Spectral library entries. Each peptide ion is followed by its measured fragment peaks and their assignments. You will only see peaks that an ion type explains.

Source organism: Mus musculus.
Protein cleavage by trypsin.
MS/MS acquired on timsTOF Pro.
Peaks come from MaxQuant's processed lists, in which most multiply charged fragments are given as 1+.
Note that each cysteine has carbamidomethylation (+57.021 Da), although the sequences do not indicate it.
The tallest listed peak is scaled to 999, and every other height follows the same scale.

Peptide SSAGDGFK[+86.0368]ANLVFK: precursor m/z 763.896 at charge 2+
393.248	32	y3
418.155	10	b5
457.164	13	b6-H2O
475.173	17	b6
604.237	16	b7-H2O
617.306	11	b12²⁺
620.377	39	y5
622.250	38	b7
691.413	153	y6
818.373	26	b8-H2O
836.377	15	b8
905.547	100	y7
907.410	11	b9
1052.617	87	y8
1109.637	28	y9
1224.664	84	y10
1233.606	15	b12
1281.681	139	y11
1334.714	41	y12-H2O
1352.722	157	y12
1439.744	16	y13
1526.785	999	parent
Confidence: fairly confident, 90%